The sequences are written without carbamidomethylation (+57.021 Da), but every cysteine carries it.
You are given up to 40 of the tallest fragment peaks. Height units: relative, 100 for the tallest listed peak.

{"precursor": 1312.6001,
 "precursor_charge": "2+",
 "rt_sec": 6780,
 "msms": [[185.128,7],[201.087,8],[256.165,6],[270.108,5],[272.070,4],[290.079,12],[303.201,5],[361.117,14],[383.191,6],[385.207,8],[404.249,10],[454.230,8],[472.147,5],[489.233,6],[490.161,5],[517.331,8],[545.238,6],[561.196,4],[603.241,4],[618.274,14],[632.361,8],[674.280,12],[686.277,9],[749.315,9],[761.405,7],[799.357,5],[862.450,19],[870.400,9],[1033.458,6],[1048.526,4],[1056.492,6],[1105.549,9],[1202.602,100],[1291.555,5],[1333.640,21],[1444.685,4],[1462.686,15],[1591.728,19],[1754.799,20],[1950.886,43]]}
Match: ALAECEPVYEEMPGWTEDITGVK
Posterior probability: 99%
Modified residues: only the fixed ones
Matched intensity: 82%
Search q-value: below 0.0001
Protein: Adenylosuccinate synthetase (purA, A0ABM5M3I2)
Neutral mass: 2623.186 Da
Labelled peaks: {"185.13": "b2", "201.09": "internal-AE", "256.17": "b3", "272.07": "internal-EC-H2O", "290.08": "internal-EC", "303.20": "y3", "361.12": "internal-AEC", "385.21": "b4", "404.25": "y4", "489.23": "internal-EPVY", "490.16": "internal-AECE", "517.33": "y5", "545.24": "b5", "618.27": "internal-PVYEE", "632.36": "y6", "674.28": "b6", "686.28": "internal-PGWTED", "749.32": "internal-PVYEEM", "761.41": "y7", "862.45": "y8", "870.40": "b8", "1033.46": "b9", "1048.53": "y9", "1105.55": "y10", "1202.60": "y11", "1291.56": "b11", "1333.64": "y12", "1444.69": "y13-H2O", "1462.69": "y13", "1591.73": "y14", "1754.80": "y15"}

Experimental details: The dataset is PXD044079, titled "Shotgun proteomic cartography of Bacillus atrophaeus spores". Material from Bacillus atrophaeus ATCC 9372 was analysed. The sample: strain: ATCC 9372; material: spores; extract: SDS-PAGE single band, trypsin digest. Digestion of the proteins employed trypsin. These spectra were measured on Q Exactive HF.